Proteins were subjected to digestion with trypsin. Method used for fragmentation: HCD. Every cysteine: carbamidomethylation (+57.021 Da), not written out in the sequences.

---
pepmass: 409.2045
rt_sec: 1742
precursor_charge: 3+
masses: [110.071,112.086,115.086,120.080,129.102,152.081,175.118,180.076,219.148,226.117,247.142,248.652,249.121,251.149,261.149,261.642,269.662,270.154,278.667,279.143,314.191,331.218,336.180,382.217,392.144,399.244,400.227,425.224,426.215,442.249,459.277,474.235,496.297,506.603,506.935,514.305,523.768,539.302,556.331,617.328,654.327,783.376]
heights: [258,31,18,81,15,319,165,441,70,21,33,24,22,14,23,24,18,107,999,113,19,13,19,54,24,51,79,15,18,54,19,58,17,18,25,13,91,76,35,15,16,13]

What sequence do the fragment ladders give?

The precursor at m/z 409.2045, charge 3+, has a neutral mass of 1224.592 Da.

y-ion ladder, read starting at the C-terminus, from H2O plus a proton (19.018):
y1 175.118: +156.100 = R
y2 331.218: +156.100 = R
y3 459.277: +128.059 = Q
y4 556.331: +97.054 = P
Interval from the last y ion to the full peptide (MH+): 669.27 = an unassigned stretch

The b ladder begins at 1.007 (a proton) and is read from the N-terminus:
b1 180.076: +179.069 = H with the terminal +42.01
b2 279.143: +99.067 = V
b3 426.215: +147.072 = F

Between the cleavages of b 426.215 and y 556.331, by the precursor mass: 244.06 = a gap (could be D + E, in either order)

Reading, N- to C-terminus: [+42.0106]-HVF[gap 244.06]PQRR (unresolved stretches are given as masses).

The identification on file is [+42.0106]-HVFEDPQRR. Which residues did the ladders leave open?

The gap of 244.06 is ED, calculated 244.070.
The peptide's calculated mass is 1224.600 Da.

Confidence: 99%
Marked peaks:
175.118	y1
331.218	y2
459.277	y3
556.331	y4
278.667	y4 2+
336.180	y5 2+
474.235	y7 2+
523.768	y8 2+
180.076	b1
279.143	b2
426.215	b3
314.191	y2-NH3
442.249	y3-NH3
539.302	y4-NH3
270.154	y4-NH3 2+
654.327	y5-NH3
783.376	y6-NH3
152.081	a1
251.149	a2
219.148	int(VF-CO)
226.117	int(PQ)
247.142	int(VF)
382.217	int(PQR)
392.144	int(FED)
110.071	H immonium
112.086	R-NH3 immonium
120.080	F immonium